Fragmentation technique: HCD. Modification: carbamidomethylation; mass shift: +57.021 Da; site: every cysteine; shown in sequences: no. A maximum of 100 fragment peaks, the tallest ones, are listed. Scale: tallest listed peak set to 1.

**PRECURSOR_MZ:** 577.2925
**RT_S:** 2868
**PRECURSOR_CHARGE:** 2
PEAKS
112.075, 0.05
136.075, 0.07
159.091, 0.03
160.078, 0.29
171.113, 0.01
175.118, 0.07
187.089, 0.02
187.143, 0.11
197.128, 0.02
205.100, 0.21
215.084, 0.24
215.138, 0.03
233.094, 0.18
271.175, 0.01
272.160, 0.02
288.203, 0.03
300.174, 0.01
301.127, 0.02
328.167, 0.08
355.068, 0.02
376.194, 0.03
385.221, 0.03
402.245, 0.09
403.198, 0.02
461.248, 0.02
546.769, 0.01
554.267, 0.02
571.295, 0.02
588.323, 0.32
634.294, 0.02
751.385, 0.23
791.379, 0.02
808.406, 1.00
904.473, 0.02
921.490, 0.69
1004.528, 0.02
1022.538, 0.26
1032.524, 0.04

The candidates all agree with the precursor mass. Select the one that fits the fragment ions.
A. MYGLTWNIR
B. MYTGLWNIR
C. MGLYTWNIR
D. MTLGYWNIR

It's D: MTLGYWNIR. Matched b and y ions by option: 5 for A, 5 for B, 5 for C and 12 for D.

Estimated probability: 99%
Fragment annotation:
- 136.08: Imm-Y
- 159.09: Imm-W
- 171.11: LG internal
- 175.12: y(1)+
- 187.14: TL-CO internal
- 197.13: TL-H2O internal
- 205.10: a(2)+
- 215.08: b(2)-H2O+
- 215.14: TL internal
- 233.09: b(2)+
- 271.18: y(2)-NH3+
- 272.16: TLG internal
- 288.20: y(2)+
- 301.13: WN internal
- 328.17: b(3)-H2O+
- 376.19: y(5)++
- 385.22: y(3)-NH3+
- 402.25: y(3)+
- 403.20: b(4)+
- 461.25: y(7)++
- 571.30: y(4)-NH3+
- 588.32: y(4)+
- 751.39: y(5)+
- 791.38: y(6)-NH3+
- 808.41: y(6)+
- 921.49: y(7)+
- 1004.53: y(8)-H2O+
- 1022.54: y(8)+